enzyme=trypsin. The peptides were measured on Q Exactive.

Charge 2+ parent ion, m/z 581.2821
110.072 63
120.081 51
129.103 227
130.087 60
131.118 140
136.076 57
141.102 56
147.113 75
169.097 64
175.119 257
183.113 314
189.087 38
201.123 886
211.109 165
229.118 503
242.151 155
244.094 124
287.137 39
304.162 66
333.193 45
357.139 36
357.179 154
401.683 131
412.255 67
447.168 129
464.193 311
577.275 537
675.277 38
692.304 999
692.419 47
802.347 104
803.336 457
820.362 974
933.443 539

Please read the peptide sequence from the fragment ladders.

Precursor at m/z 581.2821 and 2+, hence neutral mass 1160.550 Da.

Stepping through the y ions from the C-terminus, beginning from water plus a proton (19.018):
y1 175.119: +156.101 = R
y2 304.162: +129.043 = E
y3 464.193: +160.031 = C(+57.02)
y4 577.275: +113.082 = L/I
y5 692.304: +115.029 = D
y6 820.362: +128.058 = Q
y7 933.443: +113.081 = L/I
Gap from the last y ion to MH+: 228.11 = a gap, perhaps D + L/I, or E + V

What the steps support is (228.11 Da)LQDLC(cam)ER; they leave the rest open. Leu and Ile weigh the same, so both are written L.

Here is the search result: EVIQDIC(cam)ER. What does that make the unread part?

- EV: calculated 228.111, observed 228.11
Calculated mass 1160.550 Da; observed 1160.550 Da.

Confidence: almost certain
Matched peaks:
y1	175.12
y2	304.16
y3	464.19
y4	577.28
y5	692.30
y6	820.36
y7	933.44
b2	229.12
y2-NH3	287.14
y3-NH3	447.17
y5-NH3	675.28
y6-H2O	802.35
y6-NH3	803.34
y6-H2O++	401.68
b2-H2O	211.11
a2	201.12
int(IQ)	242.15
int(QD)	244.09
int(IQD)	357.18